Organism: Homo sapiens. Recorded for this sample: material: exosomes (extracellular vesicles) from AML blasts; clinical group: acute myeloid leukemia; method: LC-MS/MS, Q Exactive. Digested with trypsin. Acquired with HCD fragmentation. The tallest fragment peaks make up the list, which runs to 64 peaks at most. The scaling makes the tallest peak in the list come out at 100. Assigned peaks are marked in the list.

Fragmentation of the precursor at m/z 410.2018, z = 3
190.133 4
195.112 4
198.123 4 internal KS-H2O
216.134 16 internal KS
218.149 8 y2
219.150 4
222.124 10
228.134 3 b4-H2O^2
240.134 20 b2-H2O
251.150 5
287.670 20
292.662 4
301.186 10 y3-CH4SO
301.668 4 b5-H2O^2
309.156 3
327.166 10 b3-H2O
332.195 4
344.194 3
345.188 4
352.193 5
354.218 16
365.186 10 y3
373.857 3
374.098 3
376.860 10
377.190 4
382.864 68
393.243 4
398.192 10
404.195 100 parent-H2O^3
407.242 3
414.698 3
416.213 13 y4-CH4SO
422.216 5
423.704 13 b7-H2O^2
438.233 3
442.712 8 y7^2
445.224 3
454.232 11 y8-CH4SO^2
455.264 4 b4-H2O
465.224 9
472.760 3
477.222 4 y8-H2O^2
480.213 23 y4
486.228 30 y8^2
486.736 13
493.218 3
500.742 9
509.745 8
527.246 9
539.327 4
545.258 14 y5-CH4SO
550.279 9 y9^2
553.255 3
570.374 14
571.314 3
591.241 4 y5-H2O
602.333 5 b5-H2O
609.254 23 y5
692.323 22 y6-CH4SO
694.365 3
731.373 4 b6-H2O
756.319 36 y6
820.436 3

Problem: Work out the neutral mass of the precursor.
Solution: Computed: 1227.584 Da. Method: (m/z − 1.00728) × 3.

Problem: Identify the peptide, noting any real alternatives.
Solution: EKSKFEDM(ox)AK, 99%

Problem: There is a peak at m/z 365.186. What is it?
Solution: m/z 365.186 is due to y3, that is, the last 3 residues (MAK), charge 1+.

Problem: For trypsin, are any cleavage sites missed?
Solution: The chain stayed uncut after K2 and K4, which makes 2.